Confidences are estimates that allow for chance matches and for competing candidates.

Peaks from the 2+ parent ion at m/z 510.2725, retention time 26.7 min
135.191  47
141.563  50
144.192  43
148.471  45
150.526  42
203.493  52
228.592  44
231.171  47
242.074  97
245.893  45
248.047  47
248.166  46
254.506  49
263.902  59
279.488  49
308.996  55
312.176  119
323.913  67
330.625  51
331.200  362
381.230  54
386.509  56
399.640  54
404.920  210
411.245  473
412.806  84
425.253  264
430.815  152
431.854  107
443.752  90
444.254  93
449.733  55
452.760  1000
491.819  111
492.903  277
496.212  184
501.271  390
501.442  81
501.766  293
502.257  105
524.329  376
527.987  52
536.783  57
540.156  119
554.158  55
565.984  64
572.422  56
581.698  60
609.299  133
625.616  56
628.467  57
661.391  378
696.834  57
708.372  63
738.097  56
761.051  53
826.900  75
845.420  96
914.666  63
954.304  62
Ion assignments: 312.176: y(2)+, 411.245: y(3)+, 524.329: y(4)+, 661.391: y(5)+, 331.200: y(5)++, 452.760: y(8)++, 496.212: b(5)+, 609.299: b(6)+, 708.372: b(7)+, 845.420: b(8)+, 443.752: y(8)-H2O++, 444.254: y(8)-NH3++, 242.074: b(3)-H2O+, 501.271: parent-H2O++, 501.766: parent-NH3++
Proposed peptide: DGSVHIVHR
Estimated confidence: almost certain
Chemical formula: C43H70N16O13
Calculated mass: 1018.5308 Da
Backbone bonds with an ion: 6 of 8
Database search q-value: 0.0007
Precursor neutral mass: 1018.530 Da

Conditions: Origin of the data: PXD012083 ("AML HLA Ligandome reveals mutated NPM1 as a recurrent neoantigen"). Species: Homo sapiens. Sample conditions: material: peripheral blood mononuclear cells; clinical group: acute myeloid leukemia; extract: HLA-bound peptides (immunoprecipitation). No enzymatic digestion preceded the measurement of these peptides. Fragmentation type: CID.